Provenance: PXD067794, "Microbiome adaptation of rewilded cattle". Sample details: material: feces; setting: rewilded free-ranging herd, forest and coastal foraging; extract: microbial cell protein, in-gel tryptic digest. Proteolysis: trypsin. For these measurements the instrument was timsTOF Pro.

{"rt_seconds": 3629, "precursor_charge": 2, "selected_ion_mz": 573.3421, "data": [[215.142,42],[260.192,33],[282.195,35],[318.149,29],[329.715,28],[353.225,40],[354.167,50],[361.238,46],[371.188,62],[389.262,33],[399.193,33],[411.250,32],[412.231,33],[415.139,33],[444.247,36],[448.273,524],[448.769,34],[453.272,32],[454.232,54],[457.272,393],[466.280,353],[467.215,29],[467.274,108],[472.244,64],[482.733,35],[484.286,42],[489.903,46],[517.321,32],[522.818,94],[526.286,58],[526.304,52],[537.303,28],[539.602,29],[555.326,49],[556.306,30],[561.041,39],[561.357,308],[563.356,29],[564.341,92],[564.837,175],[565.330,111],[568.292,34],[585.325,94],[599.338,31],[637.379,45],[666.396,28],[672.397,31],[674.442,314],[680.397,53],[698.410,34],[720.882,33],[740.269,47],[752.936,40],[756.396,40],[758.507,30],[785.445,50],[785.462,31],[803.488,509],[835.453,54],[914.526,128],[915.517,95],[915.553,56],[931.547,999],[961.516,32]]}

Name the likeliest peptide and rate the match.
TLQEILSTLK [0.99]

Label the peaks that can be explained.
* 215.142 = b2
* 260.192 = y2
* 361.238 = y3
* 444.247 = a4
* 448.273 = y4
* 454.232 = b4-H2O
* 457.272 = y8-H2O++
* 466.280 = y8++
* 472.244 = b4
* 522.818 = y9++
* 561.357 = y5
* 564.341 = parent-H2O++
* 564.837 = parent-NH3++
* 568.292 = b5-NH3
* 585.325 = b5
* 674.442 = y6
* 680.397 = b6-H2O
* 698.410 = b6
* 785.445 = b7
* 785.462 = y7-H2O
* 803.488 = y7
* 914.526 = y8-NH3
* 931.547 = y8